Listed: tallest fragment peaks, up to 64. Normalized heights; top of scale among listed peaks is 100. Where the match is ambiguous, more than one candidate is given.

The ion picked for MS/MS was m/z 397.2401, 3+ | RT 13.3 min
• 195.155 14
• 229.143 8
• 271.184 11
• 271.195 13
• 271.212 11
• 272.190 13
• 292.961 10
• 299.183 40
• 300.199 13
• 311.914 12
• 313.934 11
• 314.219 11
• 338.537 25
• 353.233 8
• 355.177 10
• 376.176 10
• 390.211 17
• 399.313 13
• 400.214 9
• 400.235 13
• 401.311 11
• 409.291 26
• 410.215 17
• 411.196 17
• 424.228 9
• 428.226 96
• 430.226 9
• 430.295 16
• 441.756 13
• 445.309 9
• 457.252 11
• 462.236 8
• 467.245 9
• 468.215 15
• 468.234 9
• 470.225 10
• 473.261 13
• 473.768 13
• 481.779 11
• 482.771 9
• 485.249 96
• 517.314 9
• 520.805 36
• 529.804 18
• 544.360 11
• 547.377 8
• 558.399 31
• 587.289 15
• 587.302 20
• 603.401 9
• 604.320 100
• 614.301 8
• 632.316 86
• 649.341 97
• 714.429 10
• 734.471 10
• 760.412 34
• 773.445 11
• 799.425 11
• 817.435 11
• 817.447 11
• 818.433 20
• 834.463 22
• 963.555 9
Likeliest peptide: RAAEGFKGKIL
Estimated confidence: 99%
Not ruled out: none in contention
Chemical formula: C54H92N16O14
Monoisotopic mass: 1188.6979 Da
Explained intensity: 58%
Bond coverage: 10 of 10
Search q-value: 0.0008
Protein: Protein disulfide-isomerase (P4hb, P09103)
Protein positions: 279-289
Precursor neutral mass: 1188.698 Da
Order not shown by the fragments: none
Assigned peaks:
a6 604.320
b5 485.249
b4 428.226
b6 632.316
b3 299.183
b10-18(2+) 520.805
b7 760.412
y5 558.399
b10(2+) 529.804
internal GFKG 390.211
b4-18 410.215
b4-17 411.196
y4 430.295
b5-17 468.215
b9(2+) 473.261
y9(2+) 481.779
internal KGK 314.219
a5 457.252
b8-18 799.425
a3 271.184
b8 817.435
b5-18 467.245
y10(2+) 517.314
b8-18(2+) 400.214
internal EGFK 462.236
b6-18 614.301
y6(2+) 353.233

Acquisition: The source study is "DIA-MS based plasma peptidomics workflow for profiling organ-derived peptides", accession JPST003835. Organism: Mus musculus. Sample details: material: pancreas; extract: endogenous peptide extract. No protease digestion was performed before the peptides were measured. Analysis was carried out on timsTOF HT.